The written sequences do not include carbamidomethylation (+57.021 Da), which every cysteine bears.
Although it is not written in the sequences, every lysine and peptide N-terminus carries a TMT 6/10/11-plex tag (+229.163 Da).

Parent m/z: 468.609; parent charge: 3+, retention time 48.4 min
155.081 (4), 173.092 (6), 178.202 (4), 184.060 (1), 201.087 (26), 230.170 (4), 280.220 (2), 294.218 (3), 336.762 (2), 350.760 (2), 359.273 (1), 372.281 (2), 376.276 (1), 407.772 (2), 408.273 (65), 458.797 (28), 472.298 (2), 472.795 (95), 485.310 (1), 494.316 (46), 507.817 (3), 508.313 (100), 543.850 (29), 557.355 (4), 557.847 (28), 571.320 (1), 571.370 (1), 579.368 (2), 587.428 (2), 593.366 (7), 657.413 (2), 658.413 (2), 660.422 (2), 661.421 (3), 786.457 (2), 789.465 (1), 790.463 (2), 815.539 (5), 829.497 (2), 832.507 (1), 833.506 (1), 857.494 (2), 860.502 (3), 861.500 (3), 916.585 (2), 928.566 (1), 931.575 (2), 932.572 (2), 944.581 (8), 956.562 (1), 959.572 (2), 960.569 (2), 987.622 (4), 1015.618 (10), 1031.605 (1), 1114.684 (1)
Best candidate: KLDEAVAEA (confidence 99%)
Formula: C56[13C]8H108N12[15N]2O20
Calculated mass: 1402.8073 Da
Matched intensity: 67%
Residues the ladder does not order: E8-A9
Peak annotations:
mz,ion
201.087,y(2)-H2O
230.170,intact tag
294.218,b(1)²⁺
350.760,b(2)²⁺
408.273,b(3)²⁺
472.795,b(4)²⁺
508.313,b(5)²⁺
557.847,b(6)²⁺
587.428,b(1)
593.366,b(7)²⁺
815.539,b(3)
916.585,a(4)
944.581,b(4)
987.622,a(5)
1015.618,b(5)
1114.684,b(6)

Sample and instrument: Origin (species): Mus musculus. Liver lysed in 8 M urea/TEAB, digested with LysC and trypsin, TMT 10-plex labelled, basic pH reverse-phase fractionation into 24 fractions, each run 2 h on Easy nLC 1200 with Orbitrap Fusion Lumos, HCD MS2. The sample: run type: fraction series; material: liver; genotype: Hlcs floxed; time: 24 h fasted; tmt mix: eGFP-injected control and iCre-injected Hlcs liver knockout; fraction: 14. The proteins had been digested by trypsin. Peptides were fragmented with HCD and the spectra were recorded on Orbitrap Fusion Lumos.